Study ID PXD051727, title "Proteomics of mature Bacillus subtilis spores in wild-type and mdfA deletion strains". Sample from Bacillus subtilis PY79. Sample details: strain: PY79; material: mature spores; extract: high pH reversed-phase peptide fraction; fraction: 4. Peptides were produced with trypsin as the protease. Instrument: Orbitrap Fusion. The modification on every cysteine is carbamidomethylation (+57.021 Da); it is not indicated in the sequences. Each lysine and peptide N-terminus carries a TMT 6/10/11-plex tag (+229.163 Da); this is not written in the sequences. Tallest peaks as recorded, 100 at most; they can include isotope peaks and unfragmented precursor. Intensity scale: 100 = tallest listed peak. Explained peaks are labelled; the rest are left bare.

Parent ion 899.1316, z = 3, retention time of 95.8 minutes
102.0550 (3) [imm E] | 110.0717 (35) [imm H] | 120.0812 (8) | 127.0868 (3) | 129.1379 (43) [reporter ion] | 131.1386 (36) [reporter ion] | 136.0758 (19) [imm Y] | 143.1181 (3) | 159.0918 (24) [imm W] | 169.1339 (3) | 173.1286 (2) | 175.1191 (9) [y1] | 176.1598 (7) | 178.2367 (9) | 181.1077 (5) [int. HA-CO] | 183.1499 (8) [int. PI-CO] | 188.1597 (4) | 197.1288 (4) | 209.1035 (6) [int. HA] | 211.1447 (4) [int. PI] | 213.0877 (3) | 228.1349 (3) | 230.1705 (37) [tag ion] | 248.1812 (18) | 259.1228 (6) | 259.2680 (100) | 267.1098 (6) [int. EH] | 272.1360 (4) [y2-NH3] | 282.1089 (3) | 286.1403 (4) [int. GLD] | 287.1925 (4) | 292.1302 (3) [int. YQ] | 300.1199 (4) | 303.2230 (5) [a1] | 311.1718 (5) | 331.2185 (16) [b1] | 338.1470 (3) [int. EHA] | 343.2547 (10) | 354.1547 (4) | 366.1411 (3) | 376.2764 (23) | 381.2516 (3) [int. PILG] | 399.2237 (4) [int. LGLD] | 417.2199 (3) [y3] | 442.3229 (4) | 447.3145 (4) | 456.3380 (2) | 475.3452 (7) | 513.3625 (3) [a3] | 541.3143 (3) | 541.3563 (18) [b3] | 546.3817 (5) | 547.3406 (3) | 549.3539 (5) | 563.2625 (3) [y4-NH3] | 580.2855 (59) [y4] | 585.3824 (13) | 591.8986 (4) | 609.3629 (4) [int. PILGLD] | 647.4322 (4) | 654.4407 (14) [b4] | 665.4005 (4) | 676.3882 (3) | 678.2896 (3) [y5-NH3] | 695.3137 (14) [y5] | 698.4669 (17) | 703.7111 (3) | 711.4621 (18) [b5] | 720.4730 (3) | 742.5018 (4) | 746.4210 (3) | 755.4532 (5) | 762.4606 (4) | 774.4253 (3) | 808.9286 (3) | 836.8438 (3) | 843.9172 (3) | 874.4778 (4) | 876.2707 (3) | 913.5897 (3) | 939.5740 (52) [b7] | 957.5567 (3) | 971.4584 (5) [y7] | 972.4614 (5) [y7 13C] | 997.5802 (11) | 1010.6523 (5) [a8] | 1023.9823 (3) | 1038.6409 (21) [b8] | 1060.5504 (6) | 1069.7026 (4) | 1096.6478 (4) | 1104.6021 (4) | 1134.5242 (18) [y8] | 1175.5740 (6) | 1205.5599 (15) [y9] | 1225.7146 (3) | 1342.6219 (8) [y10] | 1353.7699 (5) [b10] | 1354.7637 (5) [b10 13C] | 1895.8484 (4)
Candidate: TPILGLDVWEHAYYLN[Deamidated]YQNR (near certain, 99%)
Mods: deamidation on N16; Chemical formula: C123[13C]4H184N29[15N]O35; Calculated monoisotopic mass: 2694.3645 Da; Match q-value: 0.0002; Protein: Superoxide dismutase [Mn] (sodA, P54375); Protein positions: 158-177; Stretches of unproven order: P2-I3, L6-D7, W9-E10, Y14-L15, Q18-N19